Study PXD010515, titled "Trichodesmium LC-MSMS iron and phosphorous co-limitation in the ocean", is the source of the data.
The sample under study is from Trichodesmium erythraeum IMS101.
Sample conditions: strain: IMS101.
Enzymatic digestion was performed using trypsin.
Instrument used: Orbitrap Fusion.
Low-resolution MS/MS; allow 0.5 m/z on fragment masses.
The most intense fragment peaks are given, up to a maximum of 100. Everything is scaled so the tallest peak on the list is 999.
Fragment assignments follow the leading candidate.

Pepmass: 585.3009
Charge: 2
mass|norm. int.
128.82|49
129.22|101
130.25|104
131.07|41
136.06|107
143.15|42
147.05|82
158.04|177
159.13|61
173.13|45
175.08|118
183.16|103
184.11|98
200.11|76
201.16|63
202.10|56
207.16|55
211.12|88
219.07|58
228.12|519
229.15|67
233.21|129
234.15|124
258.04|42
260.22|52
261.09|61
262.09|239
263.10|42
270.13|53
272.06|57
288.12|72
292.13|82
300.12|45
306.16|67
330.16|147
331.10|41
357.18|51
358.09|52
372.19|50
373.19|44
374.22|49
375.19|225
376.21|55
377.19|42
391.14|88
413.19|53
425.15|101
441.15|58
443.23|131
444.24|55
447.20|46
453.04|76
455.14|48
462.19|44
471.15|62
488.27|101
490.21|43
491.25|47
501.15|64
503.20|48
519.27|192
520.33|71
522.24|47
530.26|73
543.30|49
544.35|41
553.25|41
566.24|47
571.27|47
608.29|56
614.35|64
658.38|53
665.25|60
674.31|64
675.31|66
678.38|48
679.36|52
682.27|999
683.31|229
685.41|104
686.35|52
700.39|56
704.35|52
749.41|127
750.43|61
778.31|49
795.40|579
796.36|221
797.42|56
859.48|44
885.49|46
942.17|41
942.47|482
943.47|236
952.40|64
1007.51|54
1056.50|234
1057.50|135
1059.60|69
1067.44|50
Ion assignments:
682.27  y5
795.40  y6
228.12  b2
942.47  y7
262.09  y2
943.47  y7 isotope
1056.50  y8
683.31  y5 isotope
375.19  b3
796.36  y6 isotope
519.27  y4
158.04  y1-NH3
1057.50  y8 isotope
175.08  y1
136.06  imm(Y)
488.27  b4
391.14  y3
211.12  b2-NH3
200.11  a2
520.33  y4 isotope
665.25  y5-NH3
376.21  b3 isotope
358.09  b3-NH3
357.18  b3-H2O
778.31  y6-NH3
Candidate: INFIYQESR
Confidence: 99%
Elemental formula: C53H80N14O16 | Bonds covered: 8 of 8 | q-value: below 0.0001 | Species: Trichodesmium erythraeum | Observed mass: 1168.587 Da